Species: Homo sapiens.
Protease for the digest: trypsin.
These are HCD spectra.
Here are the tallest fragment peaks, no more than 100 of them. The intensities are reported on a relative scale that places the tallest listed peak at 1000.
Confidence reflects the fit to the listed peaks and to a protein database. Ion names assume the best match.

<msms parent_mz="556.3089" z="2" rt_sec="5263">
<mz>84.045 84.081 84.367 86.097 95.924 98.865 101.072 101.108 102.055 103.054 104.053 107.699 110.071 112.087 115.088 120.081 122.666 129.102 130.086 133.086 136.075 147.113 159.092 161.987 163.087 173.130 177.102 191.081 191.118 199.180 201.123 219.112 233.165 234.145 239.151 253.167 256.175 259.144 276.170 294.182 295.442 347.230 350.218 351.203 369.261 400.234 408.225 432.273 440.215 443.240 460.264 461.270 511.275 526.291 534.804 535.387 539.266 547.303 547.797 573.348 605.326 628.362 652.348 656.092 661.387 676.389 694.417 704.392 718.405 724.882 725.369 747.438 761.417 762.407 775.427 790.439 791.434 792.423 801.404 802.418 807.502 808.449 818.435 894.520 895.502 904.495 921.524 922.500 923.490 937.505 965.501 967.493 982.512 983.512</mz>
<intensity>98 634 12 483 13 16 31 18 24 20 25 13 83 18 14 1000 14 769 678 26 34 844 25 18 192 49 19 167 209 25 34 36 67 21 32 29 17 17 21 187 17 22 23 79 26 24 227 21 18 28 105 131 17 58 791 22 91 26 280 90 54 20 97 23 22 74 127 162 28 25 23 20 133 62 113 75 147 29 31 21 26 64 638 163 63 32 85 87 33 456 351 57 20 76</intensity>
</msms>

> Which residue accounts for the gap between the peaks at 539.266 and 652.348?
The gap is 113.082, which matches leucine or isoleucine (L/I), residue mass 113.084.

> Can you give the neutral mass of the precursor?
A neutral mass of 1110.603 Da follows from (m/z − 1.00728) × 2.

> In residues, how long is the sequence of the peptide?
Length: 9 residues.

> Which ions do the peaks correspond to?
{"y(1)+ +K": 147.113, "y(2)+ +F": 294.182, "y(3)+ +G": 351.203, "y(4)+ +G": 408.225, "y(5)+ +M": 539.266, "y(6)+ +L": 652.348, "y(7)+ +R": 808.449, "y(8)+ +L": 921.524, "y(8)++": 461.270, "b(1)+ +[Carbamyl]-F": 191.081, "b(3)+ +LR": 460.264, "b(4)+ +L": 573.348, "b(5)+ +M": 704.392, "b(6)+ +G": 761.417, "b(7)+ +G": 818.435, "b(8)+ +F": 965.501, "y(1)-H2O+": 129.102, "y(1)-NH3+": 130.086, "y(8)-NH3+": 904.495, "b(3)-NH3+": 443.240, "b(7)-NH3+": 801.404, "a(1)+": 163.087, "a(2)+": 276.170, "a(3)+": 432.273, "a(7)+": 790.439, "a(8)+": 937.505, "precursor-H2O++": 547.303, "precursor-NH3++": 547.797, "imm(K-NH3)": 84.081, "imm(L/I)": 86.097, "imm(K)": 101.108, "imm(M)": 104.053, "imm(R-NH3)": 112.087, "imm(F)": 120.081}

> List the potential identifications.
[Carbamyl]-FLRLMGGFK
Conf.: high, 99%

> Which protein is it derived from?
Lysine-rich nucleolar protein 1 (KNOP1, Q1ED39), residues 376 to 384.

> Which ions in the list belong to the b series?
b1, b3, b4, b5, b6, b7 and b8.

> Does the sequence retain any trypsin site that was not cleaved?
1 skipped, after R3.

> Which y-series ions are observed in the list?
y1, y2, y3, y4, y5, y6, y7 and y8.